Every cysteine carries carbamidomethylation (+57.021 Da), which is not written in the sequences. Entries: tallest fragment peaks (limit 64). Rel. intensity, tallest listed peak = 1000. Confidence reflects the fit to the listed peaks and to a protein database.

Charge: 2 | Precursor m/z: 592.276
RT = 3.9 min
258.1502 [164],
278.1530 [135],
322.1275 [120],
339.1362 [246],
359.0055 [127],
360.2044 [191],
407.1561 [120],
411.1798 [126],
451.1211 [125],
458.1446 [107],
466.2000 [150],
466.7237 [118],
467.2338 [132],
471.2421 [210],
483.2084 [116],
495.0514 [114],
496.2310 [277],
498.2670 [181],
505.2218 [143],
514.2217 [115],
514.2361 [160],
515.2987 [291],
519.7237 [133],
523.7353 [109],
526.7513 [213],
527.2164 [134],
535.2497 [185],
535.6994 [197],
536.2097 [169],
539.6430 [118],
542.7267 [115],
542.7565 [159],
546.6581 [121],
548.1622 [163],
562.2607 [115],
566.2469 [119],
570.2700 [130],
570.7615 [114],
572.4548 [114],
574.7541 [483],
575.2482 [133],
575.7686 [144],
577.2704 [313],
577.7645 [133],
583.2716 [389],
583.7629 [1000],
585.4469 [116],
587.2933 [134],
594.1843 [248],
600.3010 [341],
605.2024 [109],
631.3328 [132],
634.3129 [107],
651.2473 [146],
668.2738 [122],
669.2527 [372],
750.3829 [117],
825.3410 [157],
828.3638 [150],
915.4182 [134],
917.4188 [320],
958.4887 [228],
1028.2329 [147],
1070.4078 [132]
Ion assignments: 515.2987 y4 | 466.7237 y8++ | 535.2497 y9++ | 339.1362 b4 | 669.2527 b7 | 825.3410 b8 | 505.2218 b10++ | 498.2670 y4-NH3 | 915.4182 y8-NH3 | 526.7513 y9-NH3++ | 536.2097 b6-H2O | 651.2473 b7-H2O | 583.2716 p-H2O++ | 583.7629 p-NH3++
ID: GGHSNTDRPSR
Match confidence: 99%
Elemental formula: C45H74N20O18; Monoisotopic mass: 1182.5490 Da; Matched intensity: 32%; Backbone bonds with an ion: 6 of 10; Measured neutral mass: 1182.537 Da; Order taken from the database: N5-D7, P9-S10

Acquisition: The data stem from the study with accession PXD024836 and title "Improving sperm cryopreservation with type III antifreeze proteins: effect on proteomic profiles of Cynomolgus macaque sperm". Experimental condition: organism: Macaca fascicularis; material: sperm. Digestion: trypsin. Instrument of acquisition: timsTOF Pro.